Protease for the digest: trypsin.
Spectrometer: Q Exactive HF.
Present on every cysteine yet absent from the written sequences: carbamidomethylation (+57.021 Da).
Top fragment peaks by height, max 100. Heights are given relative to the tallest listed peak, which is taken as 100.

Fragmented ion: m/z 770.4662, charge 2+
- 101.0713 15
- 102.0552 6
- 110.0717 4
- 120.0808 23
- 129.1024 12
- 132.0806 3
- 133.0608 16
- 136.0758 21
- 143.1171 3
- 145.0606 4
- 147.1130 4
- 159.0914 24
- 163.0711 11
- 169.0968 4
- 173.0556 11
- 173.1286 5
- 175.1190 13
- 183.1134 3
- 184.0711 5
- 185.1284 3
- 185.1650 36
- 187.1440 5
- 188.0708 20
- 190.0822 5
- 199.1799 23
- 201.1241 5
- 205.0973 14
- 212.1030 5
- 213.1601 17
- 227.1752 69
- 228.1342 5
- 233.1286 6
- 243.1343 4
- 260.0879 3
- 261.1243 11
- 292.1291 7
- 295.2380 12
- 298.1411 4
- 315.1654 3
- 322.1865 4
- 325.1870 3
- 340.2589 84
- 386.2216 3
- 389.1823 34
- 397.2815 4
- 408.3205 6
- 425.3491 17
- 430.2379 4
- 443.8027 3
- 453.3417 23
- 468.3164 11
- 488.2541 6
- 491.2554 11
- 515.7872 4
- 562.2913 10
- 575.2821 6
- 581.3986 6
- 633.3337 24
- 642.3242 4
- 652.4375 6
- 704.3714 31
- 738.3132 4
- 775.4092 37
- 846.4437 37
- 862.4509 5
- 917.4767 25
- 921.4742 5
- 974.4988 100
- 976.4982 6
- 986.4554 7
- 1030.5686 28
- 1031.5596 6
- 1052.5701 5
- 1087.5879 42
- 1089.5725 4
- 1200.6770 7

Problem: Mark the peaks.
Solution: y1 at 175.1190; y4 at 491.2554; y5 at 562.2913; y6 at 633.3337; y7 at 704.3714; y8 at 775.4092; y9 at 846.4437; y10 at 917.4767; y11 at 974.4988; y12 at 1087.5879; y13 at 1200.6770; b2 at 227.1752; b3 at 340.2589; b4 at 453.3417; y3-H2O at 386.2216; a2 at 199.1799; a4 at 425.3491; int LLLG at 397.2815; immonium Q at 101.0713

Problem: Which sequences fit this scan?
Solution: LLLLLGAAAAAASQTR
Assignment confidence: almost certain, 99%